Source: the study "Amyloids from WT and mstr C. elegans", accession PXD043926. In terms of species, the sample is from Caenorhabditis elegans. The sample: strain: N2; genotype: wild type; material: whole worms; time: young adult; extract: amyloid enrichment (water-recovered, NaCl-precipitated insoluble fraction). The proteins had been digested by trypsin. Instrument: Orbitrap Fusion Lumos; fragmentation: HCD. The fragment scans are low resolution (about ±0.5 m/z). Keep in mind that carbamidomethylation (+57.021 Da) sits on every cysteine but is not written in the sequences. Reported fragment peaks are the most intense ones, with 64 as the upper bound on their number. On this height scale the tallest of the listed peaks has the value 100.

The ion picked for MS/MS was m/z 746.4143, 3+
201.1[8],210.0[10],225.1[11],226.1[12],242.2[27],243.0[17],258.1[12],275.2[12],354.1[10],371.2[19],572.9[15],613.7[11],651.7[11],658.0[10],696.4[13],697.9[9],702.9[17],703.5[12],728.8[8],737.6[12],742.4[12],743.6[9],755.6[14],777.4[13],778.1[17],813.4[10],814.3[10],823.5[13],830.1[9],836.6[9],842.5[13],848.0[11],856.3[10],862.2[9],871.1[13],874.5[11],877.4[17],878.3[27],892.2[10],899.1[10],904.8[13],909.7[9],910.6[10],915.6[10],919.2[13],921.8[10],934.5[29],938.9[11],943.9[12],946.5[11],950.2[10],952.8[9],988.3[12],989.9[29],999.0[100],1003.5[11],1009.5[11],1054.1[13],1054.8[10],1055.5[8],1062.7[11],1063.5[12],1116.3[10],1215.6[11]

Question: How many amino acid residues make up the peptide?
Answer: It has 19 residues.

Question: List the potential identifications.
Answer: {"IQELEAPKIVEEIEEIVQK": "high"}

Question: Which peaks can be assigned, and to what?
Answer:
ion	m/z
b2-NH3	225.1
b2	242.2
y2	275.2
b3	371.2
y12++	728.8
y13++	777.4
y15++	877.4
b8	909.7
y17++	999.0
y18++	1062.7
y10	1215.6